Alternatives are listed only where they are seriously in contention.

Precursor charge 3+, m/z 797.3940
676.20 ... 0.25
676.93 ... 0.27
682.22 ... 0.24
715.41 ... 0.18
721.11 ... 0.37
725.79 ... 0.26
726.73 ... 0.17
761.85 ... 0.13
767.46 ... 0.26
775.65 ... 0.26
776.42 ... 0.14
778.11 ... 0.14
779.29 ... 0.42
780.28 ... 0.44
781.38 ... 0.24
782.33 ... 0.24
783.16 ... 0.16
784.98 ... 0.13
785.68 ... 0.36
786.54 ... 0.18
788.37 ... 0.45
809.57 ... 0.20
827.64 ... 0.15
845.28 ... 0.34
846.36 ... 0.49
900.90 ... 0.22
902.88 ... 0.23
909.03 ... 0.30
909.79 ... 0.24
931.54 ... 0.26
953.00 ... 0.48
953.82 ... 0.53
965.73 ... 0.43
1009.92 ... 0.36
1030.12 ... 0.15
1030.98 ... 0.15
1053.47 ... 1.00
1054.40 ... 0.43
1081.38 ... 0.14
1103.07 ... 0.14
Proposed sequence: DAVSITLIQSGDHILNM[+15.9949]FDER
P(correct): 90%
Lower-ranked matches: n/a
Modifications: oxidation on M17
Formula: C102H164N28O36S
Precursor error: +0.8 ppm
Share of listed intensity explained: 26%
Bond coverage: 4 of 20
Protein match: NADH:ubiquinone reductase (non-electrogenic) (SELMODRAFT_107483, D8S3E1)
Location: 226-246
Neutral mass: 2389.160 Da
Order not shown by the fragments: D1-S4, T6-L7, I8-H13, I14-R21
Fragment assignments:
- b14++ or y12++, 725.79
- y14++, 846.36
- y16++, 953.00
- y17++, 1009.92
- y8, 1053.47
- y8 isotope, 1054.40

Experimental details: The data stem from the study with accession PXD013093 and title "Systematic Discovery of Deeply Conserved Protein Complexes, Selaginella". In terms of species, the sample is from Selaginella moellendorffii. Sample details: run type: fraction series; material: green tissue; extract: native protein extract, size exclusion chromatography; fraction: SEC fraction 06. The sample was digested using trypsin. Instrument = Orbitrap Fusion Lumos. Low-resolution MS/MS; allow 0.5 m/z on fragment masses.